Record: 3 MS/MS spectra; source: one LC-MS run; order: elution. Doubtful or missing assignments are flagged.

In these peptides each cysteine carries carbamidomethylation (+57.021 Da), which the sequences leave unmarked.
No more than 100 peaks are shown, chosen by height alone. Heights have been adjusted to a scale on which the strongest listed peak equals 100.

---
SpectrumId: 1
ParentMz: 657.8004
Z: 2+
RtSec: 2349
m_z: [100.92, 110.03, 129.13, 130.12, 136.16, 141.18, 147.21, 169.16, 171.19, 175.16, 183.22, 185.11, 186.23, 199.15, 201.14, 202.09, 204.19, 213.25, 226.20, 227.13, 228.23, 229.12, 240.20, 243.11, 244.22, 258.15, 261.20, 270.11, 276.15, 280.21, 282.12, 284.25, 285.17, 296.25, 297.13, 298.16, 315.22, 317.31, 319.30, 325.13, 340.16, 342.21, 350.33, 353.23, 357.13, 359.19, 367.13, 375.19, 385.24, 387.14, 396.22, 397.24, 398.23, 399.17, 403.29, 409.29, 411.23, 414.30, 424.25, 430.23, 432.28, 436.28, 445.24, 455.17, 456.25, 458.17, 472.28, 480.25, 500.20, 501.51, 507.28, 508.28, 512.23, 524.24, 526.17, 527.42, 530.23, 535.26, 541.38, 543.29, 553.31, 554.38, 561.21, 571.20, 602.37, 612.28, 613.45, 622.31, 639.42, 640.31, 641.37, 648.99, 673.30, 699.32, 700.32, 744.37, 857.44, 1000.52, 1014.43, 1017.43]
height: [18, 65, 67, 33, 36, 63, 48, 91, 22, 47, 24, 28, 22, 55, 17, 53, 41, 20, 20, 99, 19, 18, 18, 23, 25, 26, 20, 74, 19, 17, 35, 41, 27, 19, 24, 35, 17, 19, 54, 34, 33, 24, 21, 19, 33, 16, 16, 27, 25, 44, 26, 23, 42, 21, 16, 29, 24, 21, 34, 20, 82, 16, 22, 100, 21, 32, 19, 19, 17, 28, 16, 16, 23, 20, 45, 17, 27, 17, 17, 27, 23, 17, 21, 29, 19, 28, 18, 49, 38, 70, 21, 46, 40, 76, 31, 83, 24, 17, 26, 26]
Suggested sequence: APECIAFAGQHN
Confidence: 0.99
Other candidates: -
Annotation: y4 at 455.17 | b2 at 169.16 | y7 at 744.37 | y2 or a3 at 270.11 | imm(H) at 110.03 | a2 at 141.18 | y11(2+) at 622.31 | prec-18(2+) at 648.99 | y5 at 526.17 | y3 at 398.23 | y6 at 673.30 | b3 at 298.16 | b4 at 458.17 | b5 at 571.20 | a5 at 543.29 | y9 at 1017.43 | y8 at 857.44 | b5-18 at 553.31 | y4+i at 456.25 | a4 at 430.23 | b3-18 at 280.21

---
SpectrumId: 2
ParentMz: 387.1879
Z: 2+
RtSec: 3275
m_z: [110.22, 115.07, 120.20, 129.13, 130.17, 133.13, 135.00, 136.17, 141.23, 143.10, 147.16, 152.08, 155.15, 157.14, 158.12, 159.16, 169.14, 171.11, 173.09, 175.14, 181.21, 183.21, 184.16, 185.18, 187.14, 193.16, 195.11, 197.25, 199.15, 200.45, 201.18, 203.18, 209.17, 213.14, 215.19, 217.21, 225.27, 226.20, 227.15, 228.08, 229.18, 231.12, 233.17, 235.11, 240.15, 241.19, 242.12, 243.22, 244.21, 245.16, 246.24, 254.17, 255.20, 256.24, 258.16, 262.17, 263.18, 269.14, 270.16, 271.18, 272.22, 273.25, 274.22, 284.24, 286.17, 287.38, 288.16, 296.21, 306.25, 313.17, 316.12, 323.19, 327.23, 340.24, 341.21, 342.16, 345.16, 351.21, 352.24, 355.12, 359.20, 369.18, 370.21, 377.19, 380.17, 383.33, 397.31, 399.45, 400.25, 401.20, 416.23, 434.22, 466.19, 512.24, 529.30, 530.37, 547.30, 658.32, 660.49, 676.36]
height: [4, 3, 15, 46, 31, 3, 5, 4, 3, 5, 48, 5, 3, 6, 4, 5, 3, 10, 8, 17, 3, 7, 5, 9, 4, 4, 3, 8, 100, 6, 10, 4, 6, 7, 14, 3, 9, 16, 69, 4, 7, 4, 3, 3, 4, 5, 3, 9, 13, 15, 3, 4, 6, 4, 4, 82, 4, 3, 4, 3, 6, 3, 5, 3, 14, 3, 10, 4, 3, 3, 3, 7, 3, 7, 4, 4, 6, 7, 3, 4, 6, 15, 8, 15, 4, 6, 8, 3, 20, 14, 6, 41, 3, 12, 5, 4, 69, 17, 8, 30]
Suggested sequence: PELGDDK
Confidence: 0.99
Other candidates: -
Annotation: a2 at 199.15 | y2 at 262.17 | b2 at 227.15 | y5 at 547.30 | y1 at 147.16 | y1-18 at 129.13 | y4 at 434.22 | y6 at 676.36 | y6-18 at 658.32 | y2-17 at 245.16 | y3 at 377.19 | y2-18 at 244.21 | b5 at 512.24 | b4 at 397.31 | b3 at 340.24 | y4-18 at 416.23 | y3-18 at 359.20 | b2-18 at 209.17 | y5-18 at 529.30

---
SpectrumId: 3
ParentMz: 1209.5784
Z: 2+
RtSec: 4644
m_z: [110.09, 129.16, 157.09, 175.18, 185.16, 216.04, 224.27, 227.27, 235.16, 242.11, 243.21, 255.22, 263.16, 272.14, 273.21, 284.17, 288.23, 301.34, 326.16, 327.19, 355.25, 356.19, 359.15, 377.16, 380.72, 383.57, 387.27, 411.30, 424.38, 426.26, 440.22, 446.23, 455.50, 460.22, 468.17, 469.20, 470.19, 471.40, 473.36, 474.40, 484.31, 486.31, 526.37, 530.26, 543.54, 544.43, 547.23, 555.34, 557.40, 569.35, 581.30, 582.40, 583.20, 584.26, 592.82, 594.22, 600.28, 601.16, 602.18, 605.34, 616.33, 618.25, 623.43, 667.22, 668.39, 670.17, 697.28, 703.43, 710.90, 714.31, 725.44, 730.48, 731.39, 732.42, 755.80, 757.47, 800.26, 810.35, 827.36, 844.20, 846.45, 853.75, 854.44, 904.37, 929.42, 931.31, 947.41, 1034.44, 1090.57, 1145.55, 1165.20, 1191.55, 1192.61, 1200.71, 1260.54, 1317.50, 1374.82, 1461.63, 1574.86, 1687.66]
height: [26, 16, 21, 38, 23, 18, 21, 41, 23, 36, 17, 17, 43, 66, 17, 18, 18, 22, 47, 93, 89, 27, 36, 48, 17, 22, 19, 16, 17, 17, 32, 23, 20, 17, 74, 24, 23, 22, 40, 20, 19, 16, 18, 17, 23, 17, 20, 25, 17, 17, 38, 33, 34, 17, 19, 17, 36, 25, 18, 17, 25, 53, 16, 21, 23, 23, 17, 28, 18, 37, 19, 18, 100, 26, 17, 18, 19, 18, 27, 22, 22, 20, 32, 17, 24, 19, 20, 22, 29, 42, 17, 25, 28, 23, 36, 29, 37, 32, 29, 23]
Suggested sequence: DFNPSGIILSGGPESTTE(+14.02)ENSPR
Confidence: 0.55
Other candidates: DFNPSGIILSGGPESTTEE(+14.02)NSPR, 0.35
Annotation (best match): b7 at 731.39 | y2 at 272.14 | b6 at 618.25 | b3 at 377.16 | b2 at 263.16 | y10-18 at 1145.55 | y4 at 473.36 | y1 at 175.18 | y13 at 1374.82 | b7-17 at 714.31 | y3 or b3-18 at 359.15 | b6-18 at 600.28 | y11 at 1260.54 | y14 at 1461.63 | y12 at 1317.50 | y15 at 1574.86 | a7 at 703.43 | b8-17 at 827.36 | b7+i at 732.42 | y8-18 or y18(2+) at 929.42 | a4 at 446.23 | a2 at 235.16 | prec-18(2+) at 1200.71 | y9 at 1034.44 | y7 at 846.45 | y1-18 at 157.09 | y8 at 947.41

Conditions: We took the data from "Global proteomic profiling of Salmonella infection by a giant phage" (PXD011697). The sample derives from Salmonella phage SPN3US. Sample details: material: cells; medium: M9CA medium with glucose. The peptides result from digestion with trypsin. Measurements were performed with Orbitrap Fusion Lumos as the instrument. Fragment tolerance: 0.5 m/z.